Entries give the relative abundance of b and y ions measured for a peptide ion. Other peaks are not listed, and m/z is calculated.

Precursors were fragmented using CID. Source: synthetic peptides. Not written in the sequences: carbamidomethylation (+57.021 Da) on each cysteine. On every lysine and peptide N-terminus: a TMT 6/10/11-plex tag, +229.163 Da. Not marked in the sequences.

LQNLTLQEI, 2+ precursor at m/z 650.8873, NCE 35
pico 585.356 intens. 100 [b3]
pico 912.572 intens. 21 [b6]
pico 1040.630 intens. 17 [b7]
pico 799.488 intens. 11 [b5]
pico 698.440 intens. 8 [b4]
pico 389.203 intens. 6 [y3]
pico 603.335 intens. 5 [y5]
pico 261.145 intens. 3 [y2]
pico 502.287 intens. 3 [y4]
pico 343.254 intens. 2 [b1]
pico 471.313 intens. 2 [b2]
pico 830.462 intens. 1 [y7]
pico 958.520 intens. 1 [y8]
pico 1169.673 intens. 1 [b8]

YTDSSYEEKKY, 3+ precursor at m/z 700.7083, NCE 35
pico 746.408 intens. 100 [y8 2+]
pico 609.308 intens. 99 [b3]
pico 513.323 intens. 44 [y4 2+]
pico 448.802 intens. 34 [y3 2+]
pico 854.446 intens. 30 [y10 2+]
pico 659.376 intens. 17 [y6 2+]
pico 803.922 intens. 15 [y9 2+]
pico 781.393 intens. 14 [b9 2+]
pico 1075.478 intens. 14 [b7]
pico 393.234 intens. 13 [b1]
pico 539.339 intens. 13 [y2]
pico 577.845 intens. 12 [y5 2+]
pico 1204.521 intens. 11 [b8]
pico 783.372 intens. 7 [b5]
pico 896.597 intens. 7 [y3]
pico 494.281 intens. 6 [b2]
pico 946.436 intens. 6 [b6]
pico 1025.640 intens. 4 [y4]
pico 1154.682 intens. 3 [y5]
pico 1317.745 intens. 3 [y6]
pico 1404.777 intens. 1 [y7]

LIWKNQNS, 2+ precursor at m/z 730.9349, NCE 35
pico 678.414 intens. 100 [b7 2+]
pico 1005.531 intens. 96 [y6]
pico 621.392 intens. 82 [b6 2+]
pico 343.254 intens. 71 [b1]
pico 1118.616 intens. 67 [y7]
pico 456.338 intens. 58 [b2]
pico 819.452 intens. 43 [y5]
pico 557.363 intens. 35 [b5 2+]
pico 500.341 intens. 28 [b4 2+]
pico 642.418 intens. 25 [b3]
pico 999.676 intens. 12 [b4]
pico 1113.719 intens. 8 [b5]
pico 559.811 intens. 3 [y7 2+]
pico 462.194 intens. 2 [y4]
pico 1241.777 intens. 2 [b6]

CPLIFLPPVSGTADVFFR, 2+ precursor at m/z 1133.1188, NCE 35
pico 1292.663 intens. 100 [y12]
pico 973.574 intens. 67 [b6]
pico 860.490 intens. 44 [b5]
pico 1552.816 intens. 30 [y14]
pico 713.422 intens. 27 [b4]
pico 1876.037 intens. 20 [y17]
pico 600.338 intens. 16 [b3]
pico 1405.747 intens. 15 [y13]
pico 568.324 intens. 13 [y4]
pico 1098.558 intens. 12 [y10]
pico 390.201 intens. 10 [b1]
pico 999.489 intens. 7 [y9]
pico 1697.913 intens. 7 [b14]
pico 1070.627 intens. 6 [b7]
pico 1195.611 intens. 5 [y11]
pico 1665.900 intens. 5 [y15]
pico 912.457 intens. 4 [y8]
pico 683.351 intens. 3 [y5]
pico 833.454 intens. 2 [y15 2+]
pico 855.436 intens. 2 [y7]
pico 1353.780 intens. 2 [b10]
pico 1778.984 intens. 2 [y16]
pico 1796.982 intens. 2 [b15]
pico 469.256 intens. 1 [y3]
pico 487.254 intens. 1 [b2]
pico 598.309 intens. 1 [y11 2+]
pico 754.388 intens. 1 [y6]
pico 1167.680 intens. 1 [b8]
pico 1266.748 intens. 1 [b9]

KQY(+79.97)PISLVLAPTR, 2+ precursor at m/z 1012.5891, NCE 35
pico 587.428 intens. 100 [b1]
pico 444.257 intens. 73 [y4]
pico 1066.662 intens. 62 [y10]
pico 958.516 intens. 61 [b3]
pico 1651.959 intens. 61 [b10]
pico 373.219 intens. 60 [y3]
pico 557.341 intens. 58 [y5]
pico 790.964 intens. 56 [b9 2+]
pico 1580.922 intens. 53 [b9]
pico 826.483 intens. 50 [b10 2+]
pico 715.487 intens. 47 [b2]
pico 856.525 intens. 47 [y8]
pico 1467.838 intens. 47 [b8]
pico 656.409 intens. 46 [y6]
pico 925.533 intens. 43 [b12 2+]
pico 969.609 intens. 39 [y9]
pico 769.493 intens. 37 [y7]
pico 1168.653 intens. 31 [b5]
pico 1309.692 intens. 28 [y11]
pico 1368.769 intens. 27 [b7]
pico 734.422 intens. 26 [b8 2+]
pico 1850.059 intens. 10 [b12]
pico 684.888 intens. 7 [b7 2+]
pico 655.349 intens. 6 [y11 2+]
pico 1055.569 intens. 6 [b4]
pico 485.308 intens. 4 [y9 2+]
pico 1255.685 intens. 4 [b6]
pico 1437.750 intens. 4 [y12]
pico 628.346 intens. 3 [b6 2+]
pico 428.766 intens. 2 [y8 2+]
pico 719.379 intens. 1 [y12 2+]

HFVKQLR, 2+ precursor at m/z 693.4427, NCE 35
pico 1019.656 intens. 100 [y6]
pico 606.387 intens. 91 [b6 2+]
pico 549.845 intens. 81 [b5 2+]
pico 1211.766 intens. 56 [b6]
pico 367.229 intens. 49 [b1]
pico 872.588 intens. 47 [y5]
pico 514.298 intens. 40 [b2]
pico 613.366 intens. 30 [b3]
pico 773.519 intens. 30 [y4]
pico 510.332 intens. 23 [y6 2+]
pico 485.816 intens. 16 [b4 2+]
pico 1098.682 intens. 16 [b5]
pico 970.624 intens. 12 [b4]
pico 416.262 intens. 7 [y3]
pico 288.203 intens. 5 [y2]

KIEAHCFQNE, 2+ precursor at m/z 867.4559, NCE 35
pico 793.929 intens. 100 [b9 2+]
pico 736.908 intens. 75 [b8 2+]
pico 672.879 intens. 30 [b7 2+]
pico 829.555 intens. 28 [b3]
pico 599.344 intens. 27 [b6 2+]
pico 1037.651 intens. 26 [b5]
pico 834.320 intens. 18 [y6]
pico 900.592 intens. 18 [b4]
pico 519.329 intens. 15 [b5 2+]
pico 587.428 intens. 12 [b1]
pico 905.357 intens. 9 [y7]
pico 700.512 intens. 7 [b2]
pico 1197.681 intens. 6 [b6]
pico 1344.750 intens. 6 [b7]
pico 697.261 intens. 5 [y5]
pico 1147.484 intens. 5 [y9]
pico 1034.400 intens. 3 [y8]
pico 390.162 intens. 1 [y3]
pico 537.230 intens. 1 [y4]